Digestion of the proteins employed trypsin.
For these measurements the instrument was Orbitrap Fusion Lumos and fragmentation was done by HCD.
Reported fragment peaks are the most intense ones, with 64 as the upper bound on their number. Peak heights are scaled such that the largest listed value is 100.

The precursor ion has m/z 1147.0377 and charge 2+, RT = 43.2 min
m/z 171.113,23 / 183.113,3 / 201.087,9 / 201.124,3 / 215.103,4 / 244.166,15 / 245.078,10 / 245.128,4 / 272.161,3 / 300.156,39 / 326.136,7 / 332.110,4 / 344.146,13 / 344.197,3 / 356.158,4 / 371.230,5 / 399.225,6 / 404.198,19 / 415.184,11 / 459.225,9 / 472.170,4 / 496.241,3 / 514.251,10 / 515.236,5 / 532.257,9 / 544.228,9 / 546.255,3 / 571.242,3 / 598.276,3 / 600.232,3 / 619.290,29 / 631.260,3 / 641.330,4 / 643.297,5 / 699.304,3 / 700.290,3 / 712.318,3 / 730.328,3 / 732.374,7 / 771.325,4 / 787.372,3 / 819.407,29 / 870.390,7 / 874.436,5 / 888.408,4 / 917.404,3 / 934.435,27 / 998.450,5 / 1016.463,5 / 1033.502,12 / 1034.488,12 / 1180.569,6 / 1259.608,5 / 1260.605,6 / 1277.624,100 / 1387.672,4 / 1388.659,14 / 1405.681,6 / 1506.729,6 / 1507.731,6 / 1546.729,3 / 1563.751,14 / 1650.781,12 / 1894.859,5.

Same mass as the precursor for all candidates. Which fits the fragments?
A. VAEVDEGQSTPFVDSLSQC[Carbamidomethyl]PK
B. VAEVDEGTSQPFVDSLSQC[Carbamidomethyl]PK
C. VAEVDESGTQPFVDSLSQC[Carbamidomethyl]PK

C, which is VAEVDESGTQPFVDSLSQC[Carbamidomethyl]PK.

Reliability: high, 99%
Identified fragments: 171.11 b2 | 183.11 int. SL-H2O | 201.09 int. AE | 201.12 int. SL | 215.10 int. VD | 244.17 y2 | 245.08 int. DE | 245.13 int. PF | 272.16 a3 | 300.16 b3 | 326.14 int. EVD-H2O | 332.11 int. DES | 344.15 int. EVD | 344.20 int. PFV | 371.23 a4 | 399.23 b4 | 404.20 y3 | 415.18 int. AEVD | 459.23 int. PFVD | 496.24 b5-H2O | 514.25 b5 | 532.26 y4 | 546.26 int. PFVDS | 619.29 y5 | 643.30 b6 | 712.32 b7-H2O | 730.33 b7 | 732.37 y6 | 819.41 y7 | 870.39 b9-H2O | 917.40 y8-NH3 | 934.44 y8 | 998.45 b10-H2O | 1016.46 b10 | 1033.50 y9 | 1180.57 y10 | 1259.61 y11-H2O | 1260.61 y11-NH3 | 1277.62 y11 | 1387.67 y12-H2O | 1388.66 y12-NH3 | 1405.68 y12 | 1506.73 y13 | 1507.73 y13 iso1 | 1546.73 y14-NH3 | 1563.75 y14 | 1650.78 y15 | 1894.86 y17